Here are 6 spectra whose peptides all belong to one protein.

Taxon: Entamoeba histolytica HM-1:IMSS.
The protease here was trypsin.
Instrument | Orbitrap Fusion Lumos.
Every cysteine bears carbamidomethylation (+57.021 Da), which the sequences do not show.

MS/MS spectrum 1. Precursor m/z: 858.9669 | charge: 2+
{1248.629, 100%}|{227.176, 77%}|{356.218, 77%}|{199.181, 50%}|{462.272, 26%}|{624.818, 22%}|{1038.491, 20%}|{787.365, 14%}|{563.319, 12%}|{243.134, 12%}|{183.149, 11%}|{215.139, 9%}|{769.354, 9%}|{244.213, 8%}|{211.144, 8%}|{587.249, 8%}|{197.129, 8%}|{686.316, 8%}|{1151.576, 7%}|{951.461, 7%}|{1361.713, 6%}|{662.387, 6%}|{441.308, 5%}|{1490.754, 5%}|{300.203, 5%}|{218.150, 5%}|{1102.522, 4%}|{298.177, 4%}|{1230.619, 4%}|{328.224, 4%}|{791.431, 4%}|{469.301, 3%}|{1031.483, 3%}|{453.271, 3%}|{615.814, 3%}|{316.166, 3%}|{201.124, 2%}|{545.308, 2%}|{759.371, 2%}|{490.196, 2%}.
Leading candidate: LLEIPLSCEVTPFAK, confident
Ions assigned: 218.150 -> y2, 462.272 -> y4, 563.319 -> y5, 662.387 -> y6, 791.431 -> y7, 951.461 -> y8, 1038.491 -> y9, 1151.576 -> y10, 1248.629 -> y11, 624.818 -> y11++, 1361.713 -> y12, 1490.754 -> y13, 227.176 -> b2, 356.218 -> b3, 469.301 -> b4, 201.124 -> y2-NH3, 545.308 -> y5-H2O, 1230.619 -> y11-H2O, 615.814 -> y11-H2O++, 199.181 -> a2, 328.224 -> a3, 441.308 -> a4, 183.149 -> IP-CO internal, 211.144 -> IP internal, 215.139 -> LE-CO internal, 243.134 -> LE internal, 298.177 -> PLS internal, 316.166 -> PFA internal, 453.271 -> LEIP internal, 490.196 -> LSCE internal, 587.249 -> PLSCE internal, 686.316 -> PLSCEV internal

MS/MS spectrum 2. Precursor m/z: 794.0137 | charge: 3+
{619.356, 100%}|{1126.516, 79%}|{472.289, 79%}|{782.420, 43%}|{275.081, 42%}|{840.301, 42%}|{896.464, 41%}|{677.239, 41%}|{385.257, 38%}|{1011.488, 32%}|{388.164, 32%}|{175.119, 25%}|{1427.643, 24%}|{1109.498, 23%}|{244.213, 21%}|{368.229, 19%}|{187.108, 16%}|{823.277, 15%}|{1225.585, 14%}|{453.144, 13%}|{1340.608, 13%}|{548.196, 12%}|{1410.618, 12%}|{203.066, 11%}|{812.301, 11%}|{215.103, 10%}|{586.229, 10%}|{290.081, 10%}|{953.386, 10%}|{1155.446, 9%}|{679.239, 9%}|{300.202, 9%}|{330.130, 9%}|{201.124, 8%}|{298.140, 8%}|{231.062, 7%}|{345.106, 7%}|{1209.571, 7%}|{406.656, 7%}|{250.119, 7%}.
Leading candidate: CNLCEYLSDVDDNYFSPLR, confident
Ions assigned: 175.119 -> y1, 385.257 -> y3, 472.289 -> y4, 619.356 -> y5, 782.420 -> y6, 896.464 -> y7, 1011.488 -> y8, 1126.516 -> y9, 1225.585 -> y10, 1340.608 -> y11, 1427.643 -> y12, 275.081 -> b2, 388.164 -> b3, 548.196 -> b4, 677.239 -> b5, 840.301 -> b6, 953.386 -> b7, 1155.446 -> b9, 368.229 -> y3-NH3, 1109.498 -> y9-NH3, 1410.618 -> y12-NH3, 823.277 -> b6-NH3, 812.301 -> a6, 187.108 -> DV-CO internal, 201.124 -> LS internal, 203.066 -> SD internal, 215.103 -> DV internal, 231.062 -> DD internal, 290.081 -> CE internal, 330.130 -> DVD internal, 345.106 -> DDN internal, 453.144 -> CEY internal

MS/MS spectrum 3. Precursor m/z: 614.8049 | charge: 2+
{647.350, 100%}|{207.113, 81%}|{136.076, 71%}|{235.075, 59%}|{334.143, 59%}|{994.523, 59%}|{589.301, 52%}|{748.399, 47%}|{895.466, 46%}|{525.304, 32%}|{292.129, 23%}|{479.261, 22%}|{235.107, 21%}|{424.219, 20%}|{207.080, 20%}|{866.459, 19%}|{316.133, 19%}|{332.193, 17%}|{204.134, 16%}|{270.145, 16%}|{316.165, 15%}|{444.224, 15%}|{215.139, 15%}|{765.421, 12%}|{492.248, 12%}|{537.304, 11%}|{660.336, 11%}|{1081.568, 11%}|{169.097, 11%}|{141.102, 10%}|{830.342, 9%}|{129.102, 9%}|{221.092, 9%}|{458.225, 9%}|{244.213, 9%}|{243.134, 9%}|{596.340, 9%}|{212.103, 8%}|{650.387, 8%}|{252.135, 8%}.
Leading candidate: M(+15.99)SVFTPAFQGK, confident
Ions assigned: 204.134 -> y2, 332.193 -> y3, 479.261 -> y4, 647.350 -> y6, 748.399 -> y7, 895.466 -> y8, 1081.568 -> y10, 235.075 -> b2, 334.143 -> b3, 129.102 -> y1-H2O, 270.145 -> b3-CH4SO, 316.133 -> b3-H2O, 207.080 -> a2, 141.102 -> PA-CO internal, 169.097 -> PA internal, 316.165 -> PAF internal, 444.224 -> PAFQ internal
Further peaks fit a co-eluting peptide: AYGATDIINYK (2+), giving 235.107 -> b2, 292.129 -> b3, 424.219 -> y3, 537.304 -> y4, 650.387 -> y5, 866.459 -> y7, 994.523 -> y9

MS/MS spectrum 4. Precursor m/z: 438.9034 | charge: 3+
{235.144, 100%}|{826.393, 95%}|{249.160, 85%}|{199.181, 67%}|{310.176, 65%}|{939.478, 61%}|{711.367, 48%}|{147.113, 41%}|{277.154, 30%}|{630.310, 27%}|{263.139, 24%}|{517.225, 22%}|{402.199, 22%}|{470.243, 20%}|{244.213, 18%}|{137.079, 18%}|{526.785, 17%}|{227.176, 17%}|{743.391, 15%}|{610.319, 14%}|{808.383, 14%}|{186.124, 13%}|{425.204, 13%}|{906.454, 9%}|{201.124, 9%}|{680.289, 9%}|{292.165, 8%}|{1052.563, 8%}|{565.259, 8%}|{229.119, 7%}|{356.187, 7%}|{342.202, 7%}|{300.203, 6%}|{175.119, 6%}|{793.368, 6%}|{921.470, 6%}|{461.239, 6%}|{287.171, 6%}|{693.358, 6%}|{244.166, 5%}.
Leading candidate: VYLLDTGKDYK, confident
Ions assigned: 147.113 -> y1, 310.176 -> y2, 425.204 -> y3, 277.154 -> y4++, 610.319 -> y5, 711.367 -> y6, 356.187 -> y6++, 826.393 -> y7, 939.478 -> y8, 470.243 -> y8++, 1052.563 -> y9, 526.785 -> y9++, 263.139 -> b2, 292.165 -> y2-H2O, 693.358 -> y6-H2O, 808.383 -> y7-H2O, 921.470 -> y8-H2O, 461.239 -> y8-H2O++, 235.144 -> a2, 186.124 -> GK internal, 199.181 -> LL-CO internal, 201.124 -> LD-CO internal, 227.176 -> LL internal, 229.119 -> LD internal, 287.171 -> TGK internal, 342.202 -> LLD internal, 402.199 -> DTGK internal

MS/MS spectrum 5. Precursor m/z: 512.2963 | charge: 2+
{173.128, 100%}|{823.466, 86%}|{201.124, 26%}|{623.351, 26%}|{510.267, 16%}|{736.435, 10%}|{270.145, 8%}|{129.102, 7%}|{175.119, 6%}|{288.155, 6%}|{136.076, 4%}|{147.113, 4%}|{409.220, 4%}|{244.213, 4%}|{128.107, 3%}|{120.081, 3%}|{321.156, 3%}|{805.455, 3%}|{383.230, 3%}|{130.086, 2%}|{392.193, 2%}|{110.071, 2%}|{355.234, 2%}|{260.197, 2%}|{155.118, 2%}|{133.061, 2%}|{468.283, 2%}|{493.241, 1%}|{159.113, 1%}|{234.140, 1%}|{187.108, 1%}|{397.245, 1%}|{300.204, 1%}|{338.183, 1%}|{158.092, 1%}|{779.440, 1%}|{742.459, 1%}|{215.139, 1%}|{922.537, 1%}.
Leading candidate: TVSILTAYR, confident
Ions assigned: 175.119 -> y1, 338.183 -> y2, 409.220 -> y3, 510.267 -> y4, 623.351 -> y5, 736.435 -> y6, 823.466 -> y7, 922.537 -> y8, 201.124 -> b2, 288.155 -> b3, 158.092 -> y1-NH3, 321.156 -> y2-NH3, 392.193 -> y3-NH3, 493.241 -> y4-NH3, 805.455 -> y7-H2O, 270.145 -> b3-H2O, 383.230 -> b4-H2O, 173.128 -> a2, 159.113 -> VS-CO internal, 187.108 -> VS internal, 215.139 -> LT internal, 136.076 -> imm Y

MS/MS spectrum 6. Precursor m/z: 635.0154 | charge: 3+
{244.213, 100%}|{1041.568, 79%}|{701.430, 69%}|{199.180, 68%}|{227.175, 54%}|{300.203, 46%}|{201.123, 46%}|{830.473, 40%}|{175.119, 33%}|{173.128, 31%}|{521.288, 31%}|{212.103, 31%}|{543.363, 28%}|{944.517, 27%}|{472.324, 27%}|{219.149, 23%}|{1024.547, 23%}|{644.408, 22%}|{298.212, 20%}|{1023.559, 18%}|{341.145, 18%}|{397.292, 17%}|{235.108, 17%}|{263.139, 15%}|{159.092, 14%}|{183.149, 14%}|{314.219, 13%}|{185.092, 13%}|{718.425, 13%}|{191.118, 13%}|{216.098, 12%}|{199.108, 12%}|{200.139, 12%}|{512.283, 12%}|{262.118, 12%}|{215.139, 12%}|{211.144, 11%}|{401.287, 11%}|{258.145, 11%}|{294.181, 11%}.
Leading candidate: ILAFTTSQPNEGTAALIR, confident
Ions assigned: 175.119 -> y1, 401.287 -> y3, 472.324 -> y4, 543.363 -> y5, 644.408 -> y6, 701.430 -> y7, 830.473 -> y8, 944.517 -> y9, 1041.568 -> y10, 521.288 -> y10++, 227.175 -> b2, 298.212 -> b3, 1023.559 -> y10-H2O, 1024.547 -> y10-NH3, 512.283 -> y10-H2O++, 199.180 -> a2, 212.103 -> PN internal, 216.098 -> SQ internal, 341.145 -> PNE internal

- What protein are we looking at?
  Protein transport protein Sec24, putative (EHI_048310, A0A8U0WPL7).

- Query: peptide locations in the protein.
  MSVFTPAFQGK (154-164), LLEIPLSCEVTPFAK (168-182), CNLCEYLSDVDDNYFSPLR (224-242), ILAFTTSQPNEGTAALIR (408-425), TVSILTAYR (638-646), VYLLDTGKDYK (761-771).

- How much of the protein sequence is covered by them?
  83 out of 876 residues (9%).